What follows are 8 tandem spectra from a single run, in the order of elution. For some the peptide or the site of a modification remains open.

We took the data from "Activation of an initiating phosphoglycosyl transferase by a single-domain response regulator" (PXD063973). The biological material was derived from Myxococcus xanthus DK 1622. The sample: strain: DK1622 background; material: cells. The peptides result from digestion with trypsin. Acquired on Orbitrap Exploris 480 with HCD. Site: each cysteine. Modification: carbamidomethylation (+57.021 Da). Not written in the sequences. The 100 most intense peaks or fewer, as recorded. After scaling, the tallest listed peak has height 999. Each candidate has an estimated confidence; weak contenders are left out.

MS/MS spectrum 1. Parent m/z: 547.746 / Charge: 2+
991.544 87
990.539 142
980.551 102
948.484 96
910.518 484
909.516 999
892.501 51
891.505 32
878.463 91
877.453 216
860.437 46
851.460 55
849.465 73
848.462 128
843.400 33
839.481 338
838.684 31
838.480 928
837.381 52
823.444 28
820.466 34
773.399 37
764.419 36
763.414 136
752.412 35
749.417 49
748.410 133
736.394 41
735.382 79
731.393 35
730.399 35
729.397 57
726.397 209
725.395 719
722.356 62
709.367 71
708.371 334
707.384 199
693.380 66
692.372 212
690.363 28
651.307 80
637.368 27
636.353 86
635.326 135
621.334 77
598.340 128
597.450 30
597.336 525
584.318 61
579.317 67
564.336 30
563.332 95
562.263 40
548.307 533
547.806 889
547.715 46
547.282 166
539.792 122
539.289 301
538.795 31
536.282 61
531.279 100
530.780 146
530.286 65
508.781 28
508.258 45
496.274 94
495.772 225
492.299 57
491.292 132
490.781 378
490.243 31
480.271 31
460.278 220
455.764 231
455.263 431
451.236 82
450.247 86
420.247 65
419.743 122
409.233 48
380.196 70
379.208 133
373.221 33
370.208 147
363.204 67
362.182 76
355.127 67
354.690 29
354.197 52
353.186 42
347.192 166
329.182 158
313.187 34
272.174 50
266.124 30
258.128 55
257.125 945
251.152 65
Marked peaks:
272.17 → y2
355.13 → b4-18
373.22 → y3
536.28 → y4
651.31 → y5
722.36 → y6
837.38 → y7
Ranked matches:
1. EGADADYTPR - 55%
Observed mass: 1093.477 Da

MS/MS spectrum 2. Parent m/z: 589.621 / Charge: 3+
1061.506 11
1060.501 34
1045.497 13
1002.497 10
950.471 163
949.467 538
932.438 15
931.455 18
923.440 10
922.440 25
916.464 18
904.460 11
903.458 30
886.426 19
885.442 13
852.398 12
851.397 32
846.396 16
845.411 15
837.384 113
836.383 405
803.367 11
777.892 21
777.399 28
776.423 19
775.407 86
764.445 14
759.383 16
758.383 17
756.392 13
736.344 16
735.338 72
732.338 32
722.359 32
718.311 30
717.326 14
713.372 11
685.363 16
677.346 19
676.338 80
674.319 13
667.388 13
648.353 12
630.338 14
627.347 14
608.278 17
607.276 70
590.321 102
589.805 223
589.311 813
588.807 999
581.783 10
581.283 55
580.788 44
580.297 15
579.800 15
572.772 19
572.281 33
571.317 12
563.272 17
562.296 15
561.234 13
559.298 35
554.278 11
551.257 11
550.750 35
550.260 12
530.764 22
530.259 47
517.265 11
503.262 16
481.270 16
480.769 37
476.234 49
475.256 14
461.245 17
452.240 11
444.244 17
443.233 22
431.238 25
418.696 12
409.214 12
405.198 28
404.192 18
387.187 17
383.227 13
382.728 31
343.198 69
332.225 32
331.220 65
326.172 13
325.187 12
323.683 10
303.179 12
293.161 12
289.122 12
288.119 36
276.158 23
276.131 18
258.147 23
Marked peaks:
303.18 → y3
431.24 → y4
559.30 → y5
722.36 → y6
732.34 → b7
845.41 → b8
851.40 → y7
852.40 → y7 iso1
916.46 → b9
922.44 → y8
923.44 → y8 iso1
1045.50 → b10
Ranked matches:
1. LKSGDACIAEYQQAGR - 90%
Share of listed intensity explained: 5%
Observed mass: 1765.841 Da

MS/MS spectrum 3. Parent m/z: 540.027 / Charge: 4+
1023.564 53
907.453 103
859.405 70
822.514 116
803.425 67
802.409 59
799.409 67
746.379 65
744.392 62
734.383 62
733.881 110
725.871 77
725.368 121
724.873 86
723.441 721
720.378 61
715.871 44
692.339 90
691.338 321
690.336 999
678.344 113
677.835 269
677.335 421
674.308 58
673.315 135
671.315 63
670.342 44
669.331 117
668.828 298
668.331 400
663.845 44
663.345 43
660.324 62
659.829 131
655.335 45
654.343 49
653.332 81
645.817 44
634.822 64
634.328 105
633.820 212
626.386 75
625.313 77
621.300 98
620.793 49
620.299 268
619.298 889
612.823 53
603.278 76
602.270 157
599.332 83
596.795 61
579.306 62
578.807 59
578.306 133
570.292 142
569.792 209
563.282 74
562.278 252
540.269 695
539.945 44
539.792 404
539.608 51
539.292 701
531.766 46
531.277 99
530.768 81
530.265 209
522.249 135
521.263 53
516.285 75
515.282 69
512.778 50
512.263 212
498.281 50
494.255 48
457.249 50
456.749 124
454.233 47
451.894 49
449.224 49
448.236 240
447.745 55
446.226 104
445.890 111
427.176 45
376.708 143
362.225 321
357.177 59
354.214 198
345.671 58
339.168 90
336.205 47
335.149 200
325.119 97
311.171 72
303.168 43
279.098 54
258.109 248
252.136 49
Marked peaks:
335.15 → y2
336.21 → b3-18
345.67 → y6^2
354.21 → b3
357.18 → int(IDQ)
448.24 → y3
451.89 → b12^3
521.26 → b5-17
562.28 → y4
563.28 → y4 iso1
569.79 → b10^2
570.29 → b10^2 iso1
602.27 → y5-17
603.28 → y5-17 iso1
619.30 → y5
620.30 → y5 iso1
621.30 → y5 iso2
625.31 → b11-17^2
633.82 → b11^2
634.33 → b11^2 iso1
653.33 → b6
668.33 → b12-18^2
668.83 → b12-18^2 iso1
669.33 → b12-18^2 iso2
670.34 → int(PSDKEI)
673.32 → y6-17
677.34 → b12^2
677.84 → b12^2 iso1
690.34 → y6
691.34 → y6 iso1
692.34 → y6 iso2
724.87 → b13-18^2
725.37 → b13-17^2
725.87 → b13-17^2 iso1
733.88 → b13^2
734.38 → b13^2 iso1
803.43 → y7
1023.56 → b9
Ranked matches:
1. KPQPSDKEIDQSLAGNLCR with an M+1 precursor - 99%
Share of listed intensity explained: 50%
Observed mass: 2156.079 Da (M+1 peak)

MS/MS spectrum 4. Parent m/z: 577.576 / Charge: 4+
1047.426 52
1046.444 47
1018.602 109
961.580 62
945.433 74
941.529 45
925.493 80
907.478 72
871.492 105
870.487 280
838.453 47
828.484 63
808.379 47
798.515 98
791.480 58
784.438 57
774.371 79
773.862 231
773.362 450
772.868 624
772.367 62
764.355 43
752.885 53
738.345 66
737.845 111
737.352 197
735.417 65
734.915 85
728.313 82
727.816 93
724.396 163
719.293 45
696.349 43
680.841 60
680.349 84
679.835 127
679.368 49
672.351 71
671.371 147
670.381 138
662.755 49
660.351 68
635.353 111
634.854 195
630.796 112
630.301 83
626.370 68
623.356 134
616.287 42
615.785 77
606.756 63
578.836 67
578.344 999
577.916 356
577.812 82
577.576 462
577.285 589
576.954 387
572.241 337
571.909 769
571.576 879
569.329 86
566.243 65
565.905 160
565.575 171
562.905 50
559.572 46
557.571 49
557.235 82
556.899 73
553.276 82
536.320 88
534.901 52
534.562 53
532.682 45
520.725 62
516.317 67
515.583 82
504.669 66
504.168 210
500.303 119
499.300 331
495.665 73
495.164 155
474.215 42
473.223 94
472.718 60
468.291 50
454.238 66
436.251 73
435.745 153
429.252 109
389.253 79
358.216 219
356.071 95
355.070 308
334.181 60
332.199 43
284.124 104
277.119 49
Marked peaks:
468.29 → y9^2
634.85 → y12^2
635.35 → y12^2 iso1
670.38 → b6
734.92 → y14^2
735.42 → y14^2 iso1
798.52 → y8
838.45 → b8
907.48 → b9-18
925.49 → b9
Ranked matches:
1. GLEKELPASLAFDHPTVVALAK with an M+1 precursor - 35%
Observed mass: 2306.275 Da (M+1 peak)

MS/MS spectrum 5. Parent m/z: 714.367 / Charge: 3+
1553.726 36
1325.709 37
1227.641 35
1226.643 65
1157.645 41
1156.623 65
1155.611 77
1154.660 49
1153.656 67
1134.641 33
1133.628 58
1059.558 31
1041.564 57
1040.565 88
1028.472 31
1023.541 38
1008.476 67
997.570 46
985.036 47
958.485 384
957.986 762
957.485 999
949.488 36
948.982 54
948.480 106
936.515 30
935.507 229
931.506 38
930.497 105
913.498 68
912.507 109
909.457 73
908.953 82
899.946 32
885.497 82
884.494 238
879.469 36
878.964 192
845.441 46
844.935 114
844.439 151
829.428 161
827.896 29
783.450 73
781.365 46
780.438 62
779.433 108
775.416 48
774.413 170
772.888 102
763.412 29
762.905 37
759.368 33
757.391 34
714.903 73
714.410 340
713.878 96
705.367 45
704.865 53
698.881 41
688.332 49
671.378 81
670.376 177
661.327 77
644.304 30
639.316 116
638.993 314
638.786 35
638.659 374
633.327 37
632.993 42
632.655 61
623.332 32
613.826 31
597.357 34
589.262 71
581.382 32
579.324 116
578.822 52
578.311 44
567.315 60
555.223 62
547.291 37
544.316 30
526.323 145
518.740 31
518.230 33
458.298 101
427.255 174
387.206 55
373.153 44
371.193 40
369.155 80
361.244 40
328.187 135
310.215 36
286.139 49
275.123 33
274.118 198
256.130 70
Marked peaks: none made
Ranked matches: unknown
Observed mass: 2140.079 Da

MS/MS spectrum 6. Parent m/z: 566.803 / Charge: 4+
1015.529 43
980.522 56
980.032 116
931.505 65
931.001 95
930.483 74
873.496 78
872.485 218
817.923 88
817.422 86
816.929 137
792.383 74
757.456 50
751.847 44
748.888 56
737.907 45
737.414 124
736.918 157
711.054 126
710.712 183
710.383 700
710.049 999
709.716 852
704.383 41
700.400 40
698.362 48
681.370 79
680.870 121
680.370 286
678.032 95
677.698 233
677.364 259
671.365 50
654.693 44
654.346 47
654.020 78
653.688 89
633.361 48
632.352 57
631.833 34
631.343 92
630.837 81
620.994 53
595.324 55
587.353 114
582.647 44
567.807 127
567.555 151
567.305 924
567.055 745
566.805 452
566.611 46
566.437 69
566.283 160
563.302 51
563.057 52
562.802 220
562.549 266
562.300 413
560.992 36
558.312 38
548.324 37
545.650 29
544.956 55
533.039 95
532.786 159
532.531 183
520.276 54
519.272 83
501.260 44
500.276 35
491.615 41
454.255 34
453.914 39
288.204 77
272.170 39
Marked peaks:
501.26 → b6-18
519.27 → b6
520.28 → b6 iso1
562.30 → parent-18^4
562.55 → parent-17^4
562.80 → parent-17^4 iso1
563.06 → parent-17^4 iso2
566.81 → parent^4
567.06 → parent^4 iso1
567.31 → parent^4 iso2
567.56 → parent^4 iso3
595.32 → y11^2
630.84 → y12^2
631.34 → y12^2 iso1
671.37 → y13-18^2
680.37 → y13^2
680.87 → y13^2 iso1
681.37 → y13^2 iso2
736.92 → y14^2
737.41 → y14^2 iso1
792.38 → b8
816.93 → y15^2
930.48 → y18^2
980.03 → y19^2
1015.53 → y20^2
Ranked matches:
1. HPAVGGLCLVAPALVAPEVLSR + a calcium ion in place of two protons (+37.947 Da) (site open) - 40%
Observed mass: 2263.183 Da

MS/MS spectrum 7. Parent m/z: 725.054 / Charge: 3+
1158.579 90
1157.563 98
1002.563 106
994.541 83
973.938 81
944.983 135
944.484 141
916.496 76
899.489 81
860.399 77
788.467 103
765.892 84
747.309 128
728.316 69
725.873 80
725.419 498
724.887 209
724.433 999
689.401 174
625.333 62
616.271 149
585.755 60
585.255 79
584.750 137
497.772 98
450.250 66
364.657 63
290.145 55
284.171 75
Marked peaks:
290.15 → y2
616.27 → y6
689.40 → b6
747.31 → y7
788.47 → b7
860.40 → y8
1157.56 → y11
Ranked matches:
1. HEIPLVVLNPSLLMGPGDDR with an M+1 precursor - 90%
Share of listed intensity explained: 19%
Observed mass: 2172.140 Da (M+1 peak)

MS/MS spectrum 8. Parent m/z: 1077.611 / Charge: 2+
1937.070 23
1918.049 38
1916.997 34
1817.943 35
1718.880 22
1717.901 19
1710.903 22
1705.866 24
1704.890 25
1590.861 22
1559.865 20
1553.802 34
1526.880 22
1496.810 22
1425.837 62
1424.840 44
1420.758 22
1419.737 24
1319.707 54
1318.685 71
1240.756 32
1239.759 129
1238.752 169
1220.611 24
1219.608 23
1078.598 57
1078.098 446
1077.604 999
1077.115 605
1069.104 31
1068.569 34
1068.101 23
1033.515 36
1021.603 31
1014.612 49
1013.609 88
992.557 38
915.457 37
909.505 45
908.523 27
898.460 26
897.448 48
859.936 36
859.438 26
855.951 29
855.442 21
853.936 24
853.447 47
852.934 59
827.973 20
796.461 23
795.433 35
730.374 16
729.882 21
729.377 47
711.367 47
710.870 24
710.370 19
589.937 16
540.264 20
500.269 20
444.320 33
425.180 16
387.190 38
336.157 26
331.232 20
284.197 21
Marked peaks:
284.20 → b3
331.23 → y3
444.32 → y4
500.27 → b5
711.37 → b7-18
729.38 → b7
730.37 → b7 iso1
855.44 → b15^2
855.95 → b15^2 iso1
897.45 → b8-18
915.46 → b8
1013.61 → y9
1014.61 → y9 iso1
1068.10 → parent-18^2
1220.61 → b11-17
1238.75 → y11
1239.76 → y11 iso1
1240.76 → y11 iso2
1424.84 → y12
1425.84 → y12 iso1
1918.05 → b17-18
Ranked matches:
1. AVLSEQTWPKPPIFDLIAK with an M+1 precursor - 90%
Share of listed intensity explained: 23%
Observed mass: 2153.207 Da (M+1 peak)